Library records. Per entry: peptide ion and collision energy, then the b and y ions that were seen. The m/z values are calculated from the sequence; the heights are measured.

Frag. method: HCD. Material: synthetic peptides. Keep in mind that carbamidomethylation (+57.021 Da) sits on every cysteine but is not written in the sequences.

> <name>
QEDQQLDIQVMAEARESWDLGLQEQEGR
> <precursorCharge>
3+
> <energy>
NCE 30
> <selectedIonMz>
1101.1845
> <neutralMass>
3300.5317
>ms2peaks
  175.119 | 30.69 [y1]
  232.140 | 25.76 [y2]
  258.108 | 31.91 [b2]
  373.135 | 26.29 [b3]
  489.242 | 17.38 [y4]
  501.194 | 24.48 [b4]
  887.429 | 27.29 [y15²⁺]
  916.448 | 40.94 [y8]
  951.951 | 15.39 [y16²⁺]
  1029.532 | 100.00 [y9]
  1052.990 | 18.29 [y18²⁺]
  1144.559 | 20.75 [y10]
  1166.553 | 66.65 [y20²⁺]
  1223.095 | 26.98 [y21²⁺]
  1280.608 | 46.34 [y22²⁺]
  1337.151 | 19.96 [y23²⁺]
$$$$

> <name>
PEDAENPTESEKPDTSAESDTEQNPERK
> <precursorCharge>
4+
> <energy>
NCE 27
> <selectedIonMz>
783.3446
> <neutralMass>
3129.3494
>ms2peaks
  147.113 | 11.31 [y1]
  227.103 | 55.47 [b2]
  303.214 | 20.92 [y2]
  342.130 | 19.98 [b3]
  501.254 | 27.39 [y8²⁺]
  529.309 | 17.07 [y4]
  542.209 | 23.95 [b5]
  602.284 | 23.28 [y10²⁺]
  643.352 | 11.71 [y5]
  656.252 | 11.29 [b6]
  666.805 | 9.74 [y11²⁺]
  702.323 | 8.21 [y12²⁺]
  716.661 | 16.38 [y19³⁺]
  759.675 | 15.23 [y20³⁺]
  771.411 | 13.17 [y6]
  796.363 | 18.01 [y14²⁺]
  825.709 | 52.83 [y22³⁺]
  854.353 | 14.16 [b8]
  863.723 | 29.86 [y23³⁺]
  902.403 | 75.10 [y16²⁺]
  906.737 | 23.77 [y24³⁺]
  930.416 | 20.87 [y25³⁺]
  966.451 | 12.29 [y17²⁺]
  968.759 | 100.00 [y26³⁺]
  1011.773 | 32.01 [y27³⁺]
  1065.435 | 14.72 [b20²⁺]
  1074.488 | 21.31 [y19²⁺]
  1238.060 | 19.25 [y22²⁺]
$$$$

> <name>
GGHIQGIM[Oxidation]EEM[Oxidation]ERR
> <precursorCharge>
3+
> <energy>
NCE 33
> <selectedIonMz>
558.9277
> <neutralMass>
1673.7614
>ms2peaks
  166.114 | 21.14 [y2²⁺]
  175.119 | 15.44 [y1]
  252.109 | 100.00 [b3]
  304.153 | 4.55 [y4²⁺]
  331.220 | 3.81 [y2]
  365.193 | 26.76 [b4]
  368.674 | 3.09 [y5²⁺]
  470.221 | 2.84 [b9²⁺]
  493.252 | 13.60 [b5]
  550.273 | 12.18 [b6]
  655.795 | 48.90 [y10²⁺]
  663.357 | 5.25 [b7]
  712.337 | 48.80 [y11²⁺]
  780.867 | 4.17 [y12²⁺]
$$$$

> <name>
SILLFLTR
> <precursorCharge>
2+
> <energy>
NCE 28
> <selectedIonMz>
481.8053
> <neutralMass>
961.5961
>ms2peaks
  175.119 | 2.75 [y1]
  201.123 | 49.58 [b2]
  268.663 | 1.26 [y4²⁺]
  276.167 | 5.51 [y2]
  314.207 | 27.93 [b3]
  325.205 | 1.03 [y5²⁺]
  381.747 | 5.11 [y6²⁺]
  389.251 | 11.77 [y3]
  427.292 | 4.05 [b4]
  536.319 | 63.57 [y4]
  574.360 | 0.84 [b5]
  649.403 | 54.74 [y5]
  762.487 | 100.00 [y6]
$$$$

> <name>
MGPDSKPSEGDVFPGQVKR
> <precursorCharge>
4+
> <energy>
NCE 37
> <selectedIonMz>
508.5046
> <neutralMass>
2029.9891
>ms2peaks
  175.119 | 12.12 [y1]
  189.069 | 6.07 [b2]
  201.645 | 0.48 [y3²⁺]
  265.674 | 0.41 [y4²⁺]
  294.185 | 2.72 [y5²⁺]
  303.214 | 3.63 [y2]
  342.711 | 41.41 [y6²⁺]
  401.149 | 0.86 [b4]
  402.282 | 7.32 [y3]
  416.245 | 6.65 [y7²⁺]
  488.181 | 0.96 [b5]
  530.341 | 6.94 [y4]
  551.229 | 1.86 [b11²⁺]
  551.804 | 0.88 [y10²⁺]
  587.362 | 28.93 [y5]
  616.276 | 1.06 [b6]
  659.841 | 0.51 [y12²⁺]
  684.415 | 100.00 [y6]
  708.367 | 3.65 [y13²⁺]
  772.415 | 0.50 [y14²⁺]
  800.361 | 1.94 [b8]
  831.484 | 13.33 [y7]
  873.444 | 0.39 [y16²⁺]
  930.552 | 1.95 [y8]
  1045.579 | 0.74 [y9]
  1101.452 | 2.89 [b11]
  1102.600 | 1.09 [y10]
  1200.520 | 0.75 [b12]
  1231.643 | 0.90 [y11]
  1318.675 | 0.85 [y12]
  1415.728 | 0.64 [y13]
$$$$

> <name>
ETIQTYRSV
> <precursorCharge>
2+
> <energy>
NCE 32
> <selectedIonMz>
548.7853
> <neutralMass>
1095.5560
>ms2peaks
  118.086 | 1.63 [y1]
  205.118 | 4.27 [y2]
  231.098 | 17.58 [b2]
  262.645 | 0.40 [y4²⁺]
  361.219 | 13.22 [y3]
  377.198 | 2.00 [y6²⁺]
  433.740 | 1.83 [y7²⁺]
  472.240 | 1.04 [b4]
  524.283 | 33.79 [y4]
  573.288 | 0.73 [b5]
  625.330 | 98.00 [y5]
  736.351 | 36.91 [b6]
  753.389 | 100.00 [y6]
  866.473 | 34.25 [y7]
  892.452 | 1.58 [b7]
  967.521 | 2.62 [y8]
  979.484 | 0.61 [b8]
$$$$

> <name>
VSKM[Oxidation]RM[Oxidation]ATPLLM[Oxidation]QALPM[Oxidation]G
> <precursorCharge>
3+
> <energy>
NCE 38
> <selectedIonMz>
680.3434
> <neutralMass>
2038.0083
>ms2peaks
  187.108 | 2.14 [b2]
  223.075 | 34.20 [y2]
  320.127 | 100.00 [y3]
  433.212 | 2.12 [y4]
  469.233 | 5.07 [b8²⁺]
  517.760 | 2.94 [b9²⁺]
  574.302 | 13.02 [b10²⁺]
  618.339 | 1.40 [b5]
  630.844 | 14.22 [b11²⁺]
  704.361 | 5.68 [b12²⁺]
  768.391 | 3.72 [b13²⁺]
  803.909 | 1.72 [b14²⁺]
  937.459 | 5.37 [b8]
  1147.596 | 2.17 [b10]
  1260.680 | 1.67 [b11]
$$$$

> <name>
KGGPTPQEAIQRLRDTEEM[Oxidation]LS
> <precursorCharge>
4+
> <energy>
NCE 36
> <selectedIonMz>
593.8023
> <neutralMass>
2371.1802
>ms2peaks
  106.050 | 47.95 [y1]
  186.124 | 6.37 [b2]
  219.134 | 17.90 [y2]
  333.682 | 1.66 [b7²⁺]
  340.198 | 3.63 [b4]
  398.203 | 1.41 [b8²⁺]
  441.246 | 20.32 [b5]
  490.264 | 2.34 [b10²⁺]
  549.969 | 5.84 [b15³⁺]
  626.666 | 16.76 [b17³⁺]
  632.344 | 3.03 [b12²⁺]
  633.311 | 1.46 [y10²⁺]
  666.357 | 3.46 [b7]
  669.680 | 100.00 [b18³⁺]
  718.692 | 84.03 [b19³⁺]
  756.386 | 11.33 [b20³⁺]
  789.401 | 3.64 [y13²⁺]
  795.400 | 4.90 [b8]
  824.450 | 4.74 [b15²⁺]
  853.923 | 3.29 [y14²⁺]
  939.495 | 3.08 [b17²⁺]
  1004.016 | 4.46 [b18²⁺]
  1077.534 | 3.51 [b19²⁺]
$$$$

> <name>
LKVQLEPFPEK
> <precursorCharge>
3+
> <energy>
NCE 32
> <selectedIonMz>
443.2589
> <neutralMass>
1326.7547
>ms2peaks
  147.113 | 11.96 [y1]
  187.108 | 1.28 [y3²⁺]
  235.160 | 1.30 [b4²⁺]
  242.186 | 5.75 [b2]
  276.155 | 8.36 [y2]
  291.702 | 1.09 [b5²⁺]
  309.168 | 14.65 [y5²⁺]
  341.255 | 2.18 [b3]
  356.224 | 2.22 [b6²⁺]
  373.208 | 100.00 [y3]
  404.750 | 0.61 [b7²⁺]
  469.313 | 12.59 [b4]
  520.277 | 16.20 [y4]
  582.397 | 7.85 [b5]
  607.843 | 1.80 [y10²⁺]
  617.329 | 40.19 [y5]
  711.440 | 3.22 [b6]
  746.372 | 1.78 [y6]
  859.456 | 1.38 [y7]
  987.515 | 0.57 [y8]
  1086.583 | 0.41 [y9]
$$$$

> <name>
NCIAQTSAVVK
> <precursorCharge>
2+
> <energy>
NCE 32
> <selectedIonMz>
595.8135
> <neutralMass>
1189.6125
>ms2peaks
  147.113 | 9.71 [y1]
  246.181 | 11.65 [y2]
  275.081 | 93.21 [b2]
  345.250 | 6.43 [y3]
  388.165 | 34.89 [b3]
  416.287 | 4.89 [y4]
  459.202 | 7.20 [b4]
  503.319 | 9.93 [y5]
  538.792 | 3.45 [y10²⁺]
  604.366 | 24.46 [y6]
  688.308 | 0.60 [b6]
  732.425 | 26.22 [y7]
  803.462 | 100.00 [y8]
  846.377 | 1.05 [b8]
  916.546 | 50.20 [y9]
  945.446 | 1.07 [b9]
  1044.514 | 0.66 [b10]
  1076.577 | 0.87 [y10]
$$$$

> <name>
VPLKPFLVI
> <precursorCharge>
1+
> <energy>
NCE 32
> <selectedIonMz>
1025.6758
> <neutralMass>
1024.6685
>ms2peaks
  197.128 | 74.66 [b2]
  231.170 | 7.45 [y2]
  310.213 | 62.70 [b3]
  438.307 | 86.72 [b4]
  535.360 | 12.92 [b5]
  588.376 | 76.56 [y5]
  682.429 | 29.79 [b6]
  716.471 | 38.67 [y6]
  795.513 | 98.10 [b7]
  894.581 | 100.00 [b8]
  926.607 | 14.01 [y8]
$$$$

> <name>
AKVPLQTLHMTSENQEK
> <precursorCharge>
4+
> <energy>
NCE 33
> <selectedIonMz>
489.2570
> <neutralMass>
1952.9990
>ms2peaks
  147.113 | 62.55 [y1]
  200.139 | 67.48 [b2]
  276.155 | 21.63 [y2]
  299.208 | 69.43 [b3]
  324.153 | 6.22 [y5²⁺]
  396.261 | 100.00 [b4]
  404.214 | 18.57 [y3]
  509.345 | 39.92 [b5]
  518.257 | 42.82 [y4]
  552.243 | 68.80 [y9²⁺]
  552.607 | 7.04 [y14³⁺]
  608.785 | 7.64 [y10²⁺]
  647.299 | 22.41 [y5]
  654.361 | 7.51 [b12²⁺]
  659.309 | 30.47 [y11²⁺]
  723.338 | 20.24 [y12²⁺]
  734.332 | 28.42 [y6]
  828.406 | 6.88 [y14²⁺]
  835.379 | 51.51 [y7]
  966.420 | 40.53 [y8]
  1103.479 | 10.64 [y9]
$$$$